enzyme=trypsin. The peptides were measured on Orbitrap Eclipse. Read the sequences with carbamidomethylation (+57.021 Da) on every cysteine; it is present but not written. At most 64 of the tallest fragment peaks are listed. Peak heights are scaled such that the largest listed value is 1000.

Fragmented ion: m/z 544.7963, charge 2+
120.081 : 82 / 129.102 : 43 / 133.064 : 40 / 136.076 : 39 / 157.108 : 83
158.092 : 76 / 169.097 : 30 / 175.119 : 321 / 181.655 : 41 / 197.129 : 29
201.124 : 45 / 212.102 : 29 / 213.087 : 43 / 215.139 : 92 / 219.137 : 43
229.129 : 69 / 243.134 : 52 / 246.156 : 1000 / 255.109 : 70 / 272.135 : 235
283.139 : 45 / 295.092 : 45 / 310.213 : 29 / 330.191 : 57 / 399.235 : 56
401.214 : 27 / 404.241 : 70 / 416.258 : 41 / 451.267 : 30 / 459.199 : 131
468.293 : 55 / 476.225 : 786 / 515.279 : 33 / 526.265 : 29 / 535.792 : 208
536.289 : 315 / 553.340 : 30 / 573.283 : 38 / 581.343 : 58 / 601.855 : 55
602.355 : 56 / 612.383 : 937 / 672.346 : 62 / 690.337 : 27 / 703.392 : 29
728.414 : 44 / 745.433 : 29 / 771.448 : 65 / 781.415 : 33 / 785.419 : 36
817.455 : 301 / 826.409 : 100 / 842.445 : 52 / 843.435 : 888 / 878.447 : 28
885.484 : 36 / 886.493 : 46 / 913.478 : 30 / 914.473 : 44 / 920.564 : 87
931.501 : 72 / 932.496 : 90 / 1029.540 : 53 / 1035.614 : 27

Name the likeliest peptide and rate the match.
RDPLVFDAR (confidence 99%)

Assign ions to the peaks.
| m/z | ion |
|---|---|
| 120.08 | Imm-F |
| 157.11 | y1-H2O |
| 158.09 | y1-NH3 |
| 175.12 | y1 |
| 213.09 | int(DP) |
| 229.13 | y2-NH3 |
| 246.16 | y2 |
| 255.11 | b2-NH3 |
| 272.14 | b2 |
| 310.21 | int(PLV) |
| 535.79 | precursor-H2O++ |
| 581.34 | b5 |
| 728.41 | b6 |
| 817.46 | y7 |
| 826.41 | b7-NH3 |
| 843.44 | b7 |
| 914.47 | b8 |

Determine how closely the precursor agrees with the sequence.
We calculate m/z 544.7960, so the error is +0.6 ppm.